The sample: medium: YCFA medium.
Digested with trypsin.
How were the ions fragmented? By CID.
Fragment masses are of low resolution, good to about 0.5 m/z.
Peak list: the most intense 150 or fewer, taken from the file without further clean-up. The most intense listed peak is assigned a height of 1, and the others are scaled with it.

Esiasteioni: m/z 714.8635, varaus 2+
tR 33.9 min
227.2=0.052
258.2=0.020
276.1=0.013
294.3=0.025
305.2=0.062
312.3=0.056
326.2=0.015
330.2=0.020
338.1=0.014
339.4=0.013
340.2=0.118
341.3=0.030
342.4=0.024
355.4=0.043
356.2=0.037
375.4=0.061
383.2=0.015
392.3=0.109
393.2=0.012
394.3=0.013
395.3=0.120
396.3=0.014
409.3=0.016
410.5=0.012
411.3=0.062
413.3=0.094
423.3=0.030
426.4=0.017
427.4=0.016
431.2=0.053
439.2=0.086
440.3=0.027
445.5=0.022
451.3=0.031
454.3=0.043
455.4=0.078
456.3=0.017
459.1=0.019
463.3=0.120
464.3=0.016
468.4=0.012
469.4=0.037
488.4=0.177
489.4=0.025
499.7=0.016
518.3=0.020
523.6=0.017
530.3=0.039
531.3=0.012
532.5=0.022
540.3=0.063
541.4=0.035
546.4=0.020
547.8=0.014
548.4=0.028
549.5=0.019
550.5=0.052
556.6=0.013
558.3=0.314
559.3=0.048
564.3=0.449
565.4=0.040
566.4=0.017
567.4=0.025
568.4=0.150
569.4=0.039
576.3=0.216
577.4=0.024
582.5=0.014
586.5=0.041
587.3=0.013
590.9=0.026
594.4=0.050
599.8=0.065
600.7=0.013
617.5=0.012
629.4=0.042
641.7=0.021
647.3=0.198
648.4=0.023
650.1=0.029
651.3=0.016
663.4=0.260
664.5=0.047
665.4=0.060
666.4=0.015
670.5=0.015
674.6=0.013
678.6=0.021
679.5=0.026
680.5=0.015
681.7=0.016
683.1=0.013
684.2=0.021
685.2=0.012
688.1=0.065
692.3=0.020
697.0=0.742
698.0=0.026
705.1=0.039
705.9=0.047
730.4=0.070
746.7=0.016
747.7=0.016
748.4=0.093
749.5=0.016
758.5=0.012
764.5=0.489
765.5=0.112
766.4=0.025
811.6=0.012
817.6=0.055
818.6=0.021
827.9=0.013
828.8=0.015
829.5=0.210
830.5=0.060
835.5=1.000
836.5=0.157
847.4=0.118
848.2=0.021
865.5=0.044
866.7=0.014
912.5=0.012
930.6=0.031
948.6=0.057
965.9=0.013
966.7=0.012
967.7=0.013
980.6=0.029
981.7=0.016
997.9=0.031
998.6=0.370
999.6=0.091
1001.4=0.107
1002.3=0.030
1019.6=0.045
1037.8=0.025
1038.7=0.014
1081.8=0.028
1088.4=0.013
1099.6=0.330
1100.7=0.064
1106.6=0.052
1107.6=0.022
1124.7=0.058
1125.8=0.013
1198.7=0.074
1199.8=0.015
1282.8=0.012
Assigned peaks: 305.2 = y3, 312.3 = b3-H2O, 392.3 = y4, 393.2 = y4 13C, 413.3 = b4-H2O, 431.2 = b4, 463.3 = y5, 464.3 = y5 13C, 564.3 = y6, 565.4 = y6 13C, 576.3 = b5-H2O, 577.4 = b5-H2O 13C, 594.4 = b5, 647.3 = b6-H2O, 648.4 = b6-H2O 13C, 663.4 = y7, 664.5 = y7 13C, 665.4 = b6, 666.4 = b6 13C, 748.4 = b7-H2O, 749.5 = b7-H2O 13C, 764.5 = y8, 765.5 = y8 13C, 766.4 = b7, 835.5 = y9, 836.5 = y9 13C, 847.4 = b8-H2O, 865.5 = b8, 866.7 = b8 13C, 980.6 = y10-H2O, 981.7 = y10-H2O 13C, 998.6 = y10, 999.6 = y10 13C, 1019.6 = b10-H2O, 1099.6 = y11, 1100.7 = y11 13C, 1106.6 = b11-H2O, 1107.6 = b11-H2O 13C, 1124.7 = b11, 1125.8 = b11 13C, 1198.7 = y12, 1199.8 = y12 13C
Ranking: {"ETVTYATVTASSAK": "99%"}
PTMs: none | Formula: C61H101N15O24 | Theoretical neutral mass: 1427.7144 Da | Backbone bonds with an ion: 10 of 13 | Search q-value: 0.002 | Protein: Uncharacterized conserved protein YgiM, contains N-terminal SH3 domain, DUF1202 family (SAMN02745229_03133, A0A1M6BDZ8) | Location: 32-45 | Species: Butyrivibrio fibrisolvens | Precursor neutral mass: 1427.712 Da | Peptide ends: one end was not made by the enzyme | Stretches of unproven order: E1-T2, S12-K14